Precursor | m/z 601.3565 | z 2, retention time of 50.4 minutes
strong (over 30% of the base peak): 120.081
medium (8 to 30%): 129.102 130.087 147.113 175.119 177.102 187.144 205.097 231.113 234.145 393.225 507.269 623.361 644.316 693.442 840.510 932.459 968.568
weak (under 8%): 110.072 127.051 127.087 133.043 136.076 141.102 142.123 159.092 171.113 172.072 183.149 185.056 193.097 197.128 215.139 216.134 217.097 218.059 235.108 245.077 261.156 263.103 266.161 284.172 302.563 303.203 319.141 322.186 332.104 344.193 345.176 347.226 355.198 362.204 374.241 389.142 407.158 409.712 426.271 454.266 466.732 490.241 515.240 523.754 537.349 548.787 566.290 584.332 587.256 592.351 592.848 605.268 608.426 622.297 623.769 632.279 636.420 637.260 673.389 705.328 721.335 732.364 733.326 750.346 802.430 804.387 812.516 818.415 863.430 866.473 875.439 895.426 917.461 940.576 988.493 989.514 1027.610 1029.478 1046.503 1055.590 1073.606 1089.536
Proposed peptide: (+57.02)-RPLLVGFQSK
Confidence in the match: 45%
Next best: anything else, 55%
Precursor neutral mass: 1200.698 Da
Matched peaks:
- immonium F, 120.081
- y1-H2O, 129.102
- y1-NH3, 130.087
- y1, 147.113
- y2-H2O, 216.134
- y2, 234.145
- y3-H2O, 344.193
- y3-NH3, 345.176
- b6++, 347.226
- y3, 362.204
- b4, 537.349
- y5, 566.290
- p-H2O++, 592.351
- p-NH3++, 592.848
- a5, 608.426
- b5, 636.420
- b6, 693.442
- a7, 812.516
- b7, 840.510
- a8, 940.576
- b8, 968.568
- a9, 1027.610
- b9, 1055.590

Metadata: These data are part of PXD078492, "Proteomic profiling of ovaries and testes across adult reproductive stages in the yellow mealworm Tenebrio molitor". Sample from Tenebrio molitor. Conditions of this sample: material: ovary; time: 1 days post-eclosion. The protease used was trypsin. Spectra were recorded on Q Exactive HF using HCD fragmentation.